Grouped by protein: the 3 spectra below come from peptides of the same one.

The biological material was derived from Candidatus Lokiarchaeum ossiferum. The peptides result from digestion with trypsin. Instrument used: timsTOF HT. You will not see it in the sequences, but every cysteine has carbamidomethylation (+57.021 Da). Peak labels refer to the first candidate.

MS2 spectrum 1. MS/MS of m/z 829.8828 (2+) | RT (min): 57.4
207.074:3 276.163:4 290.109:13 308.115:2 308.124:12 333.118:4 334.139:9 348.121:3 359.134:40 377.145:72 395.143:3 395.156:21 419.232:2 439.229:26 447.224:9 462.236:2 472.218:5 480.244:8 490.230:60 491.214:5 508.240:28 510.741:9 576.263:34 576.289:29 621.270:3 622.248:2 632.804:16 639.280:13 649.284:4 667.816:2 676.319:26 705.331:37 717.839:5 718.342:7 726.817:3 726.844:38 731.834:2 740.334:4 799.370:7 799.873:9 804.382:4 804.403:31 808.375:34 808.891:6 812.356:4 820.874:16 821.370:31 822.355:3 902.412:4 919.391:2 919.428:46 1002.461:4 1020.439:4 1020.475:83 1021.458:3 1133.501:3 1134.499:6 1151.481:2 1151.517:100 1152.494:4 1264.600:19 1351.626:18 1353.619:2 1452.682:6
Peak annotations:
ion	m/z
y(2)	276.163
y(3)	439.229
y(4)	576.289
y(5)	705.331
y(6)	804.403
y(7)	919.428
y(8)	1020.475
y(8) 2+	510.741
y(9)	1151.517
y(9) 2+	576.263
y(10)	1264.600
y(10) 2+	632.804
y(11)	1351.626
y(11) 2+	676.319
y(12)	1452.682
y(12) 2+	726.844
b(1)	207.074
b(2)	308.124
b(3)	395.156
b(4)	508.240
b(5)	639.280
b(6)	740.334
y(8)-H2O	1002.461
y(9)-H2O	1133.501
y(9)-NH3	1134.499
y(12)-H2O 2+	717.839
b(3)-H2O	377.145
b(4)-H2O	490.230
b(5)-H2O	621.270
a(4)	480.244
p-H2O 2+	820.874
p-NH3 2+	821.370
int. MTD	348.121
y(12)-H2O 2+ 13C	718.342
Best candidate: [Carbamyl]-YTSIMTDVEHYTR - fairly confident, 90%

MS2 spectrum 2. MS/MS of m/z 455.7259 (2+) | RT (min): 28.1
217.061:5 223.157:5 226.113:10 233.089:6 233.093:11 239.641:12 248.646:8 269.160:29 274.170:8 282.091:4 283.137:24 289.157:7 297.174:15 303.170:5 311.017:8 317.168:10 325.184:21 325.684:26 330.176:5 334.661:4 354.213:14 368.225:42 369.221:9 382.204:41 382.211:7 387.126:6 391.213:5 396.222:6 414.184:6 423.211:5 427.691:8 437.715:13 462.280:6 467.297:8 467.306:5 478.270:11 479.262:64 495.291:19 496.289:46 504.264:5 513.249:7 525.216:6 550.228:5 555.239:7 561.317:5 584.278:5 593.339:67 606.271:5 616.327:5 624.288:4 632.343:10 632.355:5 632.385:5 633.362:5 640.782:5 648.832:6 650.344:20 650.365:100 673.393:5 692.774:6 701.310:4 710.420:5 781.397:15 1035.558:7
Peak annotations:
ion	m/z
y(2)	269.160
y(3)	368.225
y(4)	496.289
y(4) 2+	248.646
y(5)	593.339
y(5) 2+	297.174
y(6)	650.365
y(6) 2+	325.684
y(7)	781.397
y(7) 2+	391.213
y(4)-NH3	479.262
y(6)-NH3 2+	317.168
b(5)-H2O	525.216
b(6)-H2O	624.288
a(2)	233.093
int. GPQ	283.137
int. PQV	325.184
Best candidate: EMGPQVIH - confident, 99%

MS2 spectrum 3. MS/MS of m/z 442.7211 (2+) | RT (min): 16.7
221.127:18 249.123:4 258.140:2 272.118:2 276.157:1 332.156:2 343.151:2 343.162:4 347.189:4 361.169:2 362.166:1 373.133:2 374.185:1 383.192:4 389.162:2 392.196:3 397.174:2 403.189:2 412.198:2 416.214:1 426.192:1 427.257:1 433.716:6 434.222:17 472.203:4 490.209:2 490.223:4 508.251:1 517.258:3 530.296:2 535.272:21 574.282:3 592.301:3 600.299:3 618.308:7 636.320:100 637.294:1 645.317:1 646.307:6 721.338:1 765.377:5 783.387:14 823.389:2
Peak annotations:
ion	m/z
y(2)	276.157
y(3)	347.189
y(4)	434.222
y(5)	535.272
y(6)	636.320
y(7)	783.387
y(7) 2+	392.196
b(2)	249.123
y(4)-H2O	416.214
y(5)-H2O	517.258
y(6)-H2O	618.308
y(7)-H2O	765.377
y(7)-H2O 2+	383.192
b(3)-H2O	332.156
a(2)	221.127
p-H2O 2+	433.716
int. TTSA	361.169
Best candidate: TFTTSAEK - confident, 99%

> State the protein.
Actin, cytoplasmic 2 (NEF87_003313, A0ABY6HUK8).

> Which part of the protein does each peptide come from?
YTSIMTDVEHYTR (41-53), TFTTSAEK (202-209), EMGPQVIH (367-374).

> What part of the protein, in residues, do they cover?
Of 377 residues, they cover 29 (8%).